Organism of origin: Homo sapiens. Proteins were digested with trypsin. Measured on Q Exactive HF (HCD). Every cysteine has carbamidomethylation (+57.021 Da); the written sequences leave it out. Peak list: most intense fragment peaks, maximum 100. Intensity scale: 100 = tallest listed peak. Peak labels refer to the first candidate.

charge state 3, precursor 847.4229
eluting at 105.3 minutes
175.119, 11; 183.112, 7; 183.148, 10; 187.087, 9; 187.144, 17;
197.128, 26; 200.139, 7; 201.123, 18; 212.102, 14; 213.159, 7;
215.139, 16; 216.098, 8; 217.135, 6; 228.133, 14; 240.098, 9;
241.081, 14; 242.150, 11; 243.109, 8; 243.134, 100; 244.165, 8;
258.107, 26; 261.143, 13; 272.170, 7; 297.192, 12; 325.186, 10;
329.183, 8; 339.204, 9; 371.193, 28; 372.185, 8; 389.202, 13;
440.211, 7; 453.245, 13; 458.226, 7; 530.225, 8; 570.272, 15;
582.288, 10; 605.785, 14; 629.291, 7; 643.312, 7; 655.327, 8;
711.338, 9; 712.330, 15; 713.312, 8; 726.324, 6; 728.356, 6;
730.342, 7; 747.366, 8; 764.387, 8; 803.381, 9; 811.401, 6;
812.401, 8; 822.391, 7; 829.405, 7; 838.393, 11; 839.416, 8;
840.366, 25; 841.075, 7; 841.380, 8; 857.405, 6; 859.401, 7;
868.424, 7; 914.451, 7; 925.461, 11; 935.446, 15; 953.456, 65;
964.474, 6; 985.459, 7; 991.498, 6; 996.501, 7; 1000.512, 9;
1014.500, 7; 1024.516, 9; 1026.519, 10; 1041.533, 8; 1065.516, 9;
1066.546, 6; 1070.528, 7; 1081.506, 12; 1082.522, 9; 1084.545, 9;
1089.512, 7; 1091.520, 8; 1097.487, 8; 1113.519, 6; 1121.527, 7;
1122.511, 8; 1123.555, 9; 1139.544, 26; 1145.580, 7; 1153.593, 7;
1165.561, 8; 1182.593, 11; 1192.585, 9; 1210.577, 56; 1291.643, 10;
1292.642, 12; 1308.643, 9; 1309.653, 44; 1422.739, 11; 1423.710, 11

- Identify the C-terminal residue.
  Leucine or isoleucine, written L/I.

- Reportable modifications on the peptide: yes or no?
  No.

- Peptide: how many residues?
  Number of residues: 23.

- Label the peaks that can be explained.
  y2-H2O = 243.134, b9 = 953.456, b11 = 1210.577, b12 = 1309.653, y3-H2O = 371.193, b10 = 1139.544, internal-QE = 258.107, b8 = 840.366, internal-SL = 201.123, b9-H2O = 935.446, b3 = 212.102, internal-LN = 228.133, y3 = 389.202, b5 = 453.245, y2 = 261.143, a4 = 297.192, b12-H2O isotope = 1292.642, internal-LQ = 242.150, a9 = 925.461, b13 = 1422.739, b4 = 325.186, b12-H2O = 1291.643, b6 = 582.288, b11-H2O = 1192.585, internal-QE-H2O = 240.098, b7 = 711.338, internal-PLQ = 339.204, internal-SLQ = 329.183, b10-NH3 = 1122.511, internal-NQ = 243.109, internal-QS = 216.098, b10-H2O = 1121.527, y8-NH3 = 859.401, internal-VL = 213.159, internal-LN-CO = 200.139, internal-ESLQ = 458.226, internal-SL-H2O = 183.112

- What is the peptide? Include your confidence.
  GGPLQEEEIWAVLNQSAESLQEL, probability 0.99

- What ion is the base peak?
  That peak, m/z 243.134, is y2-H2O: the last 2 residues (EL), charge 1+ after loss of water.

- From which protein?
  Tyrosine-protein phosphatase non-receptor type 13 (PTPN13, Q12923), residues 13 to 35.